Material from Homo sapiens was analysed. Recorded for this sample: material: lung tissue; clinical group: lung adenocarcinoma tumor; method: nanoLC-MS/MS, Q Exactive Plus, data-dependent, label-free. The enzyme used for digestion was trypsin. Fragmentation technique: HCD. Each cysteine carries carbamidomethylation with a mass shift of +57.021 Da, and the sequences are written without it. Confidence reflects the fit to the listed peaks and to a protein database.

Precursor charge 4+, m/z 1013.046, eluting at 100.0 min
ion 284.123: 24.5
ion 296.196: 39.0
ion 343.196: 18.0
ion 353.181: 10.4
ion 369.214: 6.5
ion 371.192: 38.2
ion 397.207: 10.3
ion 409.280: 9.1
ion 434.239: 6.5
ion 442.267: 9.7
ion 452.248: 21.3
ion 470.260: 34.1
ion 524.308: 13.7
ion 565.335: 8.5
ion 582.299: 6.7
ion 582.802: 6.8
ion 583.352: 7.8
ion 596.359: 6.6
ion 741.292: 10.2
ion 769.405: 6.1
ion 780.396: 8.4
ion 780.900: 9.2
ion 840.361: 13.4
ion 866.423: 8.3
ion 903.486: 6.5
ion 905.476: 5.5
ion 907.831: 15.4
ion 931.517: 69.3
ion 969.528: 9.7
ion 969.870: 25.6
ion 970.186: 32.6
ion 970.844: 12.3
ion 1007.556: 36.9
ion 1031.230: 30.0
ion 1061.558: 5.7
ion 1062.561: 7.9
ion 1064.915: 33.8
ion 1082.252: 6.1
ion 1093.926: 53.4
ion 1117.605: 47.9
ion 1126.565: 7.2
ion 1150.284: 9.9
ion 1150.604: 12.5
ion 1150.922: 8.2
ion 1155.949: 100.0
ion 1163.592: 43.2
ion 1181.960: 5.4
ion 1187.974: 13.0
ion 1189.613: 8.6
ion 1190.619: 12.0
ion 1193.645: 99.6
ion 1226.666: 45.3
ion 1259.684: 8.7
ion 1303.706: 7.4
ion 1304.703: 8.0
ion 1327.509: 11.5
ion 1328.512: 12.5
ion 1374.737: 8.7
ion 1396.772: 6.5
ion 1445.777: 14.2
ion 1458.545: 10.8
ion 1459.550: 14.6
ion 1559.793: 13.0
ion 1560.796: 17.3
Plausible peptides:
1) SSPVVIDASTAIDAPSNLRFLATTPNSLLVSWQPPRAR at M+1	0.90
Share of listed intensity explained: 70%; Backbone bonds with an ion: 13 of 37; Taxon: Homo sapiens; Neutral mass: 4048.155 Da (M+1 peak); Order not shown by the fragments: S1-P3, P15-Q33, P34-R38
Identified fragments: y5 at 596.359 | y24+++ at 907.831 | y25++ at 1396.772 | y25+++ at 931.517 | y26+++ at 969.870 | y27+++ at 1007.556 | y28+++ at 1031.230 | y29+++ at 1064.915 | y30+++ at 1093.926 | y31+++ at 1117.605 | y32+++ at 1155.949 | y33+++ at 1193.645 | y34+++ at 1226.666 | y35+++ at 1259.684 | b4 at 371.192 | b5 at 470.260 | b6 at 583.352 | b8 at 769.405 | y16-NH3++ at 903.486 | y23-H2O++ at 1303.706 | y26-NH3++ at 1445.777 | b4-H2O at 353.181 | b5-H2O at 452.248 | b6-H2O at 565.335 | a4 at 343.196 | a5 at 442.267 | int. DAP at 284.123 | int. PVV at 296.196 | int. IDAP at 397.207 | int. PVVI at 409.280 | int. PVVID at 524.308